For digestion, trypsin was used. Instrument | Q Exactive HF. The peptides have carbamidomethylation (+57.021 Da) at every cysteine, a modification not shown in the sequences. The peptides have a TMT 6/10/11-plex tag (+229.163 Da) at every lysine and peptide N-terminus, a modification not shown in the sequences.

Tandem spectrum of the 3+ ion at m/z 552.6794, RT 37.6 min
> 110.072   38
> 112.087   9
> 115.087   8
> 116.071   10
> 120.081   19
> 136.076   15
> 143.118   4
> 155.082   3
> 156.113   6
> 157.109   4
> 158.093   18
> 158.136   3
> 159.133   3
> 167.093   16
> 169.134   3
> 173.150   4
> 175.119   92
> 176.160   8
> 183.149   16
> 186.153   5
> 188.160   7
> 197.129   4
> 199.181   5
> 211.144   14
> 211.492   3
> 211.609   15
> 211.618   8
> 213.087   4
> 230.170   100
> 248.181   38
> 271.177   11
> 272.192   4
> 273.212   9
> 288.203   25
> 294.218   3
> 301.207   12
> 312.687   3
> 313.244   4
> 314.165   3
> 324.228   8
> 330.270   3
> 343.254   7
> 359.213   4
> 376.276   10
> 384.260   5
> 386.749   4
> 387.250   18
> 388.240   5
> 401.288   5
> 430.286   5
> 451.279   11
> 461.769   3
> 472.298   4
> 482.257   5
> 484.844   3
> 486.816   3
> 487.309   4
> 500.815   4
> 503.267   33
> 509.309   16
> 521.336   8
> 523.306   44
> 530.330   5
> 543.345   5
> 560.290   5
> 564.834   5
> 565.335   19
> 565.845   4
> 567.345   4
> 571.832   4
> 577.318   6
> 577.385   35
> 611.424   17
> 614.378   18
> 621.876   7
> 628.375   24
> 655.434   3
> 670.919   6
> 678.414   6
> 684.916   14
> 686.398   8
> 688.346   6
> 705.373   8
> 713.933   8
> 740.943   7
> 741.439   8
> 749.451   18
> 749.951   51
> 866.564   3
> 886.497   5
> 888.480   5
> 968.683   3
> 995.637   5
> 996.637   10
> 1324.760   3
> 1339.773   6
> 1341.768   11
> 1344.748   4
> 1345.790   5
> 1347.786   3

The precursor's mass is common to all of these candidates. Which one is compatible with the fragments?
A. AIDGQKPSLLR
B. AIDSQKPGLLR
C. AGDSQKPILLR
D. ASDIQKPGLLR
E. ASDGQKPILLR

E
Series b and y, matched ions: 8 for A, 8 for B, 14 for C, 10 for D and 17 for E.

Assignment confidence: 0.99
Marked peaks:
175.119 → y1
288.203 → y2
401.288 → y3
611.424 → y5
968.683 → y6
484.844 → y6^2
577.385 → y8^2
678.414 → y10^2
301.207 → b1
388.240 → b2
503.267 → b3
560.290 → b4
688.346 → b5
523.306 → b6^2
571.832 → b7^2
628.375 → b8^2
684.916 → b9^2
157.109 → y1-18
158.093 → y1-17
271.177 → y2-17
384.260 → y3-17
273.212 → a1
324.228 → internal PIL
543.345 → internal GQK
112.087 → R-17 immonium
230.170 → tag ion